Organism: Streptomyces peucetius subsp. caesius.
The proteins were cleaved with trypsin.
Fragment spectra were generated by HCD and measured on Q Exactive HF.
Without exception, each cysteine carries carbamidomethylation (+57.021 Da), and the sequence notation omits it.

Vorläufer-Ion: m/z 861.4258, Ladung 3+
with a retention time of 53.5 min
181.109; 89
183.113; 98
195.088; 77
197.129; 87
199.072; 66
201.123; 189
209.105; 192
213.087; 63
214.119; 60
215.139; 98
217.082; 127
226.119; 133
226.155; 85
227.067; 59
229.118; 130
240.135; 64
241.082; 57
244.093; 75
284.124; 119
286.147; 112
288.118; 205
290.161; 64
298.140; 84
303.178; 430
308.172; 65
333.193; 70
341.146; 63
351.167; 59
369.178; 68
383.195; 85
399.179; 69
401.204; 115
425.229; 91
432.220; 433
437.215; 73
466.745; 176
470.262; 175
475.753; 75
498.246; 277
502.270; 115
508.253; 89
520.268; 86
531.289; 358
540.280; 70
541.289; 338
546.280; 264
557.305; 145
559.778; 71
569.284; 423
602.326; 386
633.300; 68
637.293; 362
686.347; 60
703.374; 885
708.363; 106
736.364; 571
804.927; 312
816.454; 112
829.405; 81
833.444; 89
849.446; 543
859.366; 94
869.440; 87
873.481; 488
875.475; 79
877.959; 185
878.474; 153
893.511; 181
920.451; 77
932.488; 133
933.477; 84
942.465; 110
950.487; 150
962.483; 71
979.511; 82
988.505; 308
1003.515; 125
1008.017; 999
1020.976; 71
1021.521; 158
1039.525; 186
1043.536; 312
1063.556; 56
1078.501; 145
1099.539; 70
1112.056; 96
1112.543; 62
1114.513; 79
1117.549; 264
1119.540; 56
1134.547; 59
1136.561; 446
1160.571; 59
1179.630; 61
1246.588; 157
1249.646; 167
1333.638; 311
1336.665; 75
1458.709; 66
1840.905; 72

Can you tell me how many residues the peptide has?
Length: 24 residues.

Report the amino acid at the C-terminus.
R = arginine.

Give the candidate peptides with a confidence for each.
HGIEAEVLTADLSEEDGITAVEQR, confident, 99%

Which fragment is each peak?
703.374 is y6; 736.364 is b7; 849.446 is b8; 873.481 is y8; 1136.561 is b11; 432.220 is y3; 303.178 is y2; 602.326 is y5; 637.293 is b6; 531.289 is y4; 1333.638 is y12; 988.505 is y9; 1117.549 is y10; 288.118 is TAD internal; 201.123 is LS internal; 466.745 is b9-H2O++; 1249.646 is b12; 1021.521 is b10; 1246.588 is y11; 950.487 is b9; 932.488 is b9-H2O; 229.118 is EV internal; 217.082 is SE internal; 1003.515 is b10-H2O; 502.270 is b10-H2O++; 401.204 is LTAD internal; 816.454 is y7; 286.147 is y2-NH3; 708.363 is a7; 215.139 is LT internal; 183.113 is LS-H2O internal; 425.229 is b8++; 508.253 is b5; 197.129 is LT-H2O internal; 195.088 is b2; 1336.665 is b13; 475.753 is b9++; 437.215 is b4; 559.778 is b11-H2O++; 1099.539 is y10-H2O; 199.072 is SE-H2O internal; 308.172 is b3; 290.161 is b3-H2O; 686.347 is y6-NH3

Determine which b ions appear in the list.
b2, b3, b4, b5, b6, b7, b8, b9, b10, b11, b12 and b13.

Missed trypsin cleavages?
No, none.